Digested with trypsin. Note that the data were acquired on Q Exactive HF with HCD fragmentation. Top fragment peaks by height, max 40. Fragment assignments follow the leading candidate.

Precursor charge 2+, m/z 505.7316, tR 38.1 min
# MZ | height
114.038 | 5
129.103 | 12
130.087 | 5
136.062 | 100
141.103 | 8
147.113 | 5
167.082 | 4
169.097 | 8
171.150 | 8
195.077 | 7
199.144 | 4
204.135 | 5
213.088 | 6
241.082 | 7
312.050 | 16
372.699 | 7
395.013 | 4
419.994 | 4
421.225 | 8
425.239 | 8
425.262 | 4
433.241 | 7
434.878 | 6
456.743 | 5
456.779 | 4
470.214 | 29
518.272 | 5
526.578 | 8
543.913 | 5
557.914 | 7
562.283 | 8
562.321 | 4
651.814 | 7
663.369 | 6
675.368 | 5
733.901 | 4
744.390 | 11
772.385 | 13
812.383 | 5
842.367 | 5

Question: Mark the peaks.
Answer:
129.103 y(1)-H2O
130.087 y(1)-NH3
141.103 a(2)
147.113 y(1)
169.097 b(2)
204.135 y(2)
372.699 y(8)-H3PO4^2
421.225 y(9)-H3PO4^2
433.241 y(5)
456.743 parent-H3PO4^2
470.214 y(9)^2
562.283 y(6)
675.368 y(7)
744.390 y(8)-H3PO4
842.367 y(8)

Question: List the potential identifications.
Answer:
- APS[Phospho]LEGTAGK (0.99)

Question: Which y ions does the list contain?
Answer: y1, y2, y5, y6, y7, y8 and y9.

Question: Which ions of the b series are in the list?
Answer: b2.

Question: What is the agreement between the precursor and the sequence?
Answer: The expected m/z is 505.7313, making the error +0.5 ppm.